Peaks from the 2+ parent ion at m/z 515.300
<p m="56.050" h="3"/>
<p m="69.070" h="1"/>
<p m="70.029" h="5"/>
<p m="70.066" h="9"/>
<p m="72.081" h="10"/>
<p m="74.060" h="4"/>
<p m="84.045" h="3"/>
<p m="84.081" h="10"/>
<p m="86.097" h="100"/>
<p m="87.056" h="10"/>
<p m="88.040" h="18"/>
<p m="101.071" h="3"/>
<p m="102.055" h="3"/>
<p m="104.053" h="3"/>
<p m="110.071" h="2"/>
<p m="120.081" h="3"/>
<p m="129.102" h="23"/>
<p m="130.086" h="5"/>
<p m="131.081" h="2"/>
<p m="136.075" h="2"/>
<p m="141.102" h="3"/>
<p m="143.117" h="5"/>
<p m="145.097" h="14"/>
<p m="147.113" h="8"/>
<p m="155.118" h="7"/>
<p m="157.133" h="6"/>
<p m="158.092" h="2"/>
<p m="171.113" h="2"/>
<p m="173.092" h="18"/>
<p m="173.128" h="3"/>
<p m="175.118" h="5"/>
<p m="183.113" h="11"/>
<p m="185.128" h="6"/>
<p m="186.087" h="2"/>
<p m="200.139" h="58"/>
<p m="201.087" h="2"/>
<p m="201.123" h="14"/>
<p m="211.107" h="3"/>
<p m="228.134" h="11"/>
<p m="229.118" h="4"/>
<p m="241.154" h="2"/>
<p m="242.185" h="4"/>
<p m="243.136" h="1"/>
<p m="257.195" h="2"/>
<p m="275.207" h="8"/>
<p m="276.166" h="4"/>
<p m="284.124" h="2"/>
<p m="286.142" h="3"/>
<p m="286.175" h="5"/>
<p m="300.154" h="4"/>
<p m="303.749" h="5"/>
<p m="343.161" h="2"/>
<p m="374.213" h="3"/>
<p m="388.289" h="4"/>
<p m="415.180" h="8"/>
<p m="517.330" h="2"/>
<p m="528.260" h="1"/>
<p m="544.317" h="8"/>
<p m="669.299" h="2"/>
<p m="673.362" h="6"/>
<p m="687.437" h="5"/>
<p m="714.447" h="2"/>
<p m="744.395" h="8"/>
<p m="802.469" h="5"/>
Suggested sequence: NLDGLEIKK
Confidence: 99%
Calculated mass: 1028.5866 Da; Intensity explained: 65%; Backbone bonds with an ion: 6 of 8; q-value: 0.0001; Source protein: Leucine--tRNA ligase (leuS, A0ABN9YPF6); Protein positions: 788-796; Protein's organism: Fructobacillus tropaeoli; Residues whose order the peaks leave open: N1-L2, G4-L5
Explained peaks: y1 at 147.113 | y2 at 275.207 | y3 at 388.289 | y4 at 517.330 | y6 at 687.437 | y7 at 802.469 | b2 at 228.134 | b3 at 343.161 | y1-H2O at 129.102 | y1-NH3 at 130.086 | y2-H2O at 257.195 | b2-NH3 at 211.107 | a1 at 87.056 | a2 at 200.139 | internal-GL-CO at 143.117 | internal-GL at 171.113 | internal-LD-CO at 201.123 | internal-LD at 229.118 | internal-IK at 242.185 | internal-LE at 243.136 | internal-LDG at 286.142 | internal-GLE at 300.154 | internal-DGLE at 415.180 | immonium E-H2O at 84.045 | immonium K-NH3 at 84.081 | immonium L/I at 86.097 | immonium D at 88.040 | immonium E at 102.055

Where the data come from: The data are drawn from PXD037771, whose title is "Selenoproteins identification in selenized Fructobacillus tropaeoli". The sample was obtained from Fructobacillus tropaeoli. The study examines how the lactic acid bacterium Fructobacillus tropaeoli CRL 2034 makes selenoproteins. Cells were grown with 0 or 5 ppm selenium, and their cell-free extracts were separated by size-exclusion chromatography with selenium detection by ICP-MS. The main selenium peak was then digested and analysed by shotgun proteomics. Sample details: strain: CRL 2034; material: cell-free extract; medium: MRSf; time: 24 h growth; extract: size-exclusion chromatography selenium peak fraction, trypsin digest. Proteolytic enzyme: trypsin. MS instrument: Q Exactive HF | fragmentation: HCD.